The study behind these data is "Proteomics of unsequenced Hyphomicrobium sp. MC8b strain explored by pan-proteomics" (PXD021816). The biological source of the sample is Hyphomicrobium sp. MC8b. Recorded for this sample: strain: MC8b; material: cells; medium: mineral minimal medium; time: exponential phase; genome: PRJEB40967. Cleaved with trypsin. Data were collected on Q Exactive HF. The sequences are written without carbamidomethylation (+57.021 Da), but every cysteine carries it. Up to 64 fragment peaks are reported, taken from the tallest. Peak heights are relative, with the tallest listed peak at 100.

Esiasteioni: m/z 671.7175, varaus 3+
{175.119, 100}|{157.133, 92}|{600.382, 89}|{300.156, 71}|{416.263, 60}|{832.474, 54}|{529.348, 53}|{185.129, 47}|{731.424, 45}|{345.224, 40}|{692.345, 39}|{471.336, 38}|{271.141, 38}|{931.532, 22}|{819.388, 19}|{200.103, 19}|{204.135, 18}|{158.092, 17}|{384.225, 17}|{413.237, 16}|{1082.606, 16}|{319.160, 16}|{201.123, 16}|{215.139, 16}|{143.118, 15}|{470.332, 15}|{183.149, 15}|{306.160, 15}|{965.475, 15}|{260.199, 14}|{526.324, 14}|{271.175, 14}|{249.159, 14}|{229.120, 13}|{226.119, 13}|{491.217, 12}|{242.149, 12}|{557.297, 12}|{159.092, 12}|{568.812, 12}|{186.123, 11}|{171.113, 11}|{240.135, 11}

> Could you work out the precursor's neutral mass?
The expression (m/z − 1.00728) × 3 evaluates to 2012.131 Da.

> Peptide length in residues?
A total of 19 residues.

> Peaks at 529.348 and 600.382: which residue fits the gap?
The separation is 71.034, consistent with alanine (A) at residue mass 71.037.

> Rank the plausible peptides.
AIDIIAKELDVTMALAGIR (0.99)

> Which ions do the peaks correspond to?
GI-CO internal (143.118), a2 (157.133), y1-NH3 (158.092), GI internal (171.113), y1 (175.119), b2 (185.129), VT internal (201.123), ID internal (229.120), LAG internal (242.149), y2-NH3 (271.175), b3 (300.156), y3 (345.224), b4 (413.237), y4 (416.263), b5 (526.324), y5 (529.348), y6 (600.382), y7 (731.424), y8 (832.474), y9 (931.532), b10 (1082.606)